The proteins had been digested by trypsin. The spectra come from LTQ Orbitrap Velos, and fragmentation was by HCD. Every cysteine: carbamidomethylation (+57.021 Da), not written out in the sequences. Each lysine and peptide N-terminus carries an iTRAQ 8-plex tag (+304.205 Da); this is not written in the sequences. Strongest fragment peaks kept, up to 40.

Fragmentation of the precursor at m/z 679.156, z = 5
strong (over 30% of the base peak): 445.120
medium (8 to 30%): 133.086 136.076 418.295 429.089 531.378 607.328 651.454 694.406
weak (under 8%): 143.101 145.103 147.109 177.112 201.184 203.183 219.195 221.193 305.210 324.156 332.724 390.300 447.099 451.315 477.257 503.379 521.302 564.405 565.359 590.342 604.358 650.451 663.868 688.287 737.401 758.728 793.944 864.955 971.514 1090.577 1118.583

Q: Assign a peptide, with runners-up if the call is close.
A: LFEYGGFPPESNYLFLGDYVDRGK 99%

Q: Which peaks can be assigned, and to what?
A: 418.295 = b1 | 136.076 = imm(Y) | 607.328 = y8^2 | 694.406 = b3 | 971.514 = b6 | 305.210 = intact tag | 737.401 = y10^2 | 758.728 = y17^3 | 521.302 = y6^2 | 663.868 = y9^2 | 1118.583 = b7 | 451.315 = y1 | 565.359 = b2 | 390.300 = a1 | 324.156 = int. PPE | 793.944 = y11^2 | 688.287 = int. PPESNY | 1090.577 = a7 | 332.724 = y3^2

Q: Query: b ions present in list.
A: b1, b2, b3, b6 and b7.